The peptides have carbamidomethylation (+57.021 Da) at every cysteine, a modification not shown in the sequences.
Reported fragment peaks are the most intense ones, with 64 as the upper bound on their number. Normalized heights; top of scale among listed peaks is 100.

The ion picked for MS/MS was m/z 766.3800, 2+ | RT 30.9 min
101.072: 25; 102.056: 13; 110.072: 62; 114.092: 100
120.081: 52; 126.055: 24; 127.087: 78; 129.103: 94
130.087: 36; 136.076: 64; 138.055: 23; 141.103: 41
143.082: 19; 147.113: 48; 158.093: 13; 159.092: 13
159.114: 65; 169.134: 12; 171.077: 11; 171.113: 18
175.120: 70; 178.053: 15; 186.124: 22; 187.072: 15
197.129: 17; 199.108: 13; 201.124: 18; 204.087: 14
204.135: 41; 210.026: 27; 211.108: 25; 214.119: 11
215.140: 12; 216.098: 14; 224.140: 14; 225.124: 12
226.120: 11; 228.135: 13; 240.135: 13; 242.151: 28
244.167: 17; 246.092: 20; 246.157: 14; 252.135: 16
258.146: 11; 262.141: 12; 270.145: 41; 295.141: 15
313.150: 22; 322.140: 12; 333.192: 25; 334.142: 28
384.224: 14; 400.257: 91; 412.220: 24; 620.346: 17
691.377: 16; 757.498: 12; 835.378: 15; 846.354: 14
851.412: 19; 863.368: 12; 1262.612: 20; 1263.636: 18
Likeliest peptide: (+42.01)-VQPTNVCAGYPVGK
Probability: 99%
Next best: nothing close
Molecular formula: C67H106N18O21S | Precursor error: -3.0 ppm | Protein: Acrosin (ACR, P10323) | Location: 219-232 | Species: Homo sapiens | Stretches of unproven order: V1-Q2, P3-V6, G9-Y10, P11-V12
Peaks accounted for:
* 147.11 = y1
* 204.14 = y2
* 400.26 = y4
* 620.35 = y6
* 691.38 = y7
* 851.41 = y8
* 1262.61 = y12
* 270.15 = b2
* 129.10 = y1-H2O
* 130.09 = y1-NH3
* 186.12 = y2-H2O
* 252.14 = b2-H2O
* 114.09 = a1
* 242.15 = a2
* 295.14 = int(PTN-H2O)
* 313.15 = int(PTN)
* 412.22 = int(PTNV)
* 101.07 = imm Q
* 136.08 = imm Y

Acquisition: The biological source of the sample is Homo sapiens. Conditions of this sample: material: ejaculated spermatozoa. Proteins were cut into peptides with trypsin. The technique used to fragment the peptides was HCD.